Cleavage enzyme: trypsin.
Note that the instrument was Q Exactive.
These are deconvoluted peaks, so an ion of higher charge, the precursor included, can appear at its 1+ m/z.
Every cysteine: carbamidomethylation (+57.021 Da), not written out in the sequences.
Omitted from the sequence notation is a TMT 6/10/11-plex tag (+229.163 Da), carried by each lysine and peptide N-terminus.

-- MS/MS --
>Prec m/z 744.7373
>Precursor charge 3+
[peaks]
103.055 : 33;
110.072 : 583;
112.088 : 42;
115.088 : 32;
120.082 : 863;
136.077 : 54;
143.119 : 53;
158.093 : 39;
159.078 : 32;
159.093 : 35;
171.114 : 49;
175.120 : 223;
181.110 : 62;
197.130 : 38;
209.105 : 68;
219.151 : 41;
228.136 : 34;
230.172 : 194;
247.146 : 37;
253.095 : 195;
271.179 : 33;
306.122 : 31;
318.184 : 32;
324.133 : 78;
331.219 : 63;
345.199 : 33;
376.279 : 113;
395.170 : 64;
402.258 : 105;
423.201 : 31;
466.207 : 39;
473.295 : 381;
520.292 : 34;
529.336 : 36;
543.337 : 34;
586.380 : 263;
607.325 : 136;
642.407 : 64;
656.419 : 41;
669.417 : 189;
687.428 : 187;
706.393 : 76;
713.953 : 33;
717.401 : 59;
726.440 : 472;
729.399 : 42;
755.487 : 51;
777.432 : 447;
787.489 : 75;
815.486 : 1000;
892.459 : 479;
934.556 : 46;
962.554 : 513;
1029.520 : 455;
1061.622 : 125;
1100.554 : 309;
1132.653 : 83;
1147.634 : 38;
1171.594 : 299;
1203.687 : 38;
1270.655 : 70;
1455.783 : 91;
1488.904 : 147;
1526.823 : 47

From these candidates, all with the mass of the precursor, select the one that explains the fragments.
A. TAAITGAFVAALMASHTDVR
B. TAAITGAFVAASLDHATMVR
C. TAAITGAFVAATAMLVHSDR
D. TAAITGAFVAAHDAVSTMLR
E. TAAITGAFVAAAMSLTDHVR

It is D, TAAITGAFVAAHDAVSTMLR. Matched b and y fragment ions: 15 for A, 15 for B, 15 for C, 22 for D and 15 for E.

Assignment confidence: high, 98%
Fragment annotation:
815.486,b7
120.082,Imm-F
110.072,Imm-H
962.554,b8
892.459,y8
726.440,b6-H2O
1029.520,y9
777.432,y7
473.295,b3
1100.554,y10
1171.594,y11
586.380,b4
175.120,y1
253.095,int HD
230.172,whole tag
669.417,b5-H2O
687.428,b5
607.325,y5
1061.622,b9
402.258,b2
1455.783,b13
1132.653,b10
324.133,int AHD
706.393,y6
787.489,a7
1270.655,y12
209.105,int AH
395.170,int AAHD
331.219,b1
181.110,int AH-CO
143.119,int VA-CO
171.114,int VA
1526.823,b14
934.556,a8
112.088,Imm-R-NH3
219.151,int FV-CO
158.093,y1-NH3
1203.687,b11
247.146,int FV
520.292,y4
271.179,y2-NH3
159.078,int TG
318.184,int AFV
423.201,int HDAV